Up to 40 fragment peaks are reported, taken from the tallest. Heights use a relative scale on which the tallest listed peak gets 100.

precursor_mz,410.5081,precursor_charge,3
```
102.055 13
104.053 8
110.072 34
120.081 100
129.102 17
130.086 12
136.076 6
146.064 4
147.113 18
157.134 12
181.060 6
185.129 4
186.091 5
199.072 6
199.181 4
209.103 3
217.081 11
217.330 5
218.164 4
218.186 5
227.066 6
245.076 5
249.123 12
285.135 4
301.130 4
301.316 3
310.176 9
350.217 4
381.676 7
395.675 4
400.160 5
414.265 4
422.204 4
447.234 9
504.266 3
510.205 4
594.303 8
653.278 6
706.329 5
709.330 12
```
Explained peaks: Imm-F (120.081), Imm-H (110.072), y(1)+ (147.113), y(1)-H2O+ (129.102), Imm-E (102.055), a(2)+ (249.123), y(1)-NH3+ (130.086), y(5)+ (709.330), internal-ED-CO (217.081), y(2)+ (310.176), y(3)+ (447.234), y(4)+ (594.303), internal-ED-H2O (227.066), Imm-Y (136.076), internal-ED (245.076), internal-N(+0.98)FH (400.160), internal-HY (301.130), internal-FH (285.135)
Peptide: FEDEN(+0.98)FHYK 99%
PTMs: deamidation on N5; Theoretical neutral mass: 1228.5037 Da; Precursor mass error: -1.0 ppm; Share of listed intensity explained: 72%; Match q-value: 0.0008; Source protein: Peptidyl-prolyl cis-trans isomerase D (Ppid, Q9CR16); Species: Mus musculus

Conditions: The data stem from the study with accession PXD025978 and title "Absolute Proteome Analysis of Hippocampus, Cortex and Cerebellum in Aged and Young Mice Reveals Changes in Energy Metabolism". The sample originates from Mus musculus. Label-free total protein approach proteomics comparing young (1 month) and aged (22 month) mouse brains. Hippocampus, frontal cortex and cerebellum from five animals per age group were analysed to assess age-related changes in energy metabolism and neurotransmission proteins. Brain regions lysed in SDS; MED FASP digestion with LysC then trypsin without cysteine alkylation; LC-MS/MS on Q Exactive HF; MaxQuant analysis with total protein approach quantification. Experimental condition: strain: C57BL/10J; extract: SDS lysate, MED FASP LysC and trypsin digest. The peptides result from digestion with trypsin. Note that the data were acquired on Q Exactive HF with HCD fragmentation.